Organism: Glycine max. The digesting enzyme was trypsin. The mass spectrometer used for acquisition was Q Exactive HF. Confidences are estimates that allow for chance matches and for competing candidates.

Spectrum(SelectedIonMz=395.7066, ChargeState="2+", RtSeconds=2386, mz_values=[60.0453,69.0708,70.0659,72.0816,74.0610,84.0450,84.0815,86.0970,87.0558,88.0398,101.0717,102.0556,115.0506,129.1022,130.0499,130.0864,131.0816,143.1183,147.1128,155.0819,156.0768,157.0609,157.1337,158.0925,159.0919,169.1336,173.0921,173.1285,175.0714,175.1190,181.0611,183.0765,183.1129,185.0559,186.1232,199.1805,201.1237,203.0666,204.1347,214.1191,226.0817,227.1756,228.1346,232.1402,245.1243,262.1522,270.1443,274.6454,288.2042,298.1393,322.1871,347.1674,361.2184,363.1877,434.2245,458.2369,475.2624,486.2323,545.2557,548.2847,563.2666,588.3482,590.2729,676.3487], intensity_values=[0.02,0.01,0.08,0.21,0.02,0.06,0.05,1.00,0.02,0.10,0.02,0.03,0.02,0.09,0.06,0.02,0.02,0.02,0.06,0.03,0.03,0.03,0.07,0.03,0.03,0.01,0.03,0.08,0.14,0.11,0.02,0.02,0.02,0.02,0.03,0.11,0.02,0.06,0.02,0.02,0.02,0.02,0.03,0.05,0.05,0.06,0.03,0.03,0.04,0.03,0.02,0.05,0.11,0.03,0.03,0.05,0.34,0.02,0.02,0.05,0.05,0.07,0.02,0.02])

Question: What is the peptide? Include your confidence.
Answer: DSINVSR (0.95)

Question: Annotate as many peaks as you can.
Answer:
y1	175.1190
y2	262.1522
y3	361.2184
y4	475.2624
y5	588.3482
b2	203.0666
y1-NH3	158.0925
y2-NH3	245.1243
y4-NH3	458.2369
b2-H2O	185.0559
b3-H2O	298.1393
a1	88.0398
a2	175.0714
int SI-CO	173.1285
int SI-H2O	183.1129
int NV-CO	186.1232
int SI	201.1237
int NV	214.1191
int IN	228.1346
imm. S	60.0453
imm. V	72.0816
imm. L/I	86.0970
imm. N	87.0558

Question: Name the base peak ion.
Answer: m/z 86.0970 = imm. L/I; the immonium ion of leucine or isoleucine.

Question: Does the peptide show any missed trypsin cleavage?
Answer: No missed sites.

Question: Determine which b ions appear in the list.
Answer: b2.

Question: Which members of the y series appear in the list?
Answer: y1, y2, y3, y4 and y5.